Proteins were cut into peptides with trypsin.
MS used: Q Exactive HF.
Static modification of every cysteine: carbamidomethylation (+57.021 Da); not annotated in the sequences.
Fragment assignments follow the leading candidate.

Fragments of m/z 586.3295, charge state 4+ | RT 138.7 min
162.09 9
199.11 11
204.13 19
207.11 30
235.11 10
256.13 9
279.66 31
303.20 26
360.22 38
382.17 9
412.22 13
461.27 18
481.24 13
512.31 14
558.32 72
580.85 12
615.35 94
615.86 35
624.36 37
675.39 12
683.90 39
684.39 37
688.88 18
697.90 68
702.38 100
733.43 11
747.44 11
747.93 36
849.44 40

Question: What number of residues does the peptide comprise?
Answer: It contains 23 residues.

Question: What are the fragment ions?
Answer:
204.13	y2 +GK
303.20	y3 +V
360.22	y4 +G
461.27	y5 +T
558.32	y6 +P
279.66	y6(2+)
615.35	y7 +G
702.38	y8 +S
849.44	y9 +F
512.31	b5
580.85	b11(2+)
624.36	b12(2+) +S
697.90	b13(2+) +F
747.44	b14(2+) +V
615.86	b12-NH3(2+)
688.88	b13-H2O(2+)
199.11	internal-PT
207.11	internal-SF-CO
235.11	internal-SF
256.13	internal-GPT
412.22	internal-PTGVG

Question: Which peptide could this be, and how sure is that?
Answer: VGLKNPNRPIASFVFSGPTGVGK - 99%

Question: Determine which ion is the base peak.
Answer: The peak at m/z 702.38 is y8: the last 8 residues (SGPTGVGK), charge 1+.

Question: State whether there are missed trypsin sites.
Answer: 1; cleavage was missed after K4.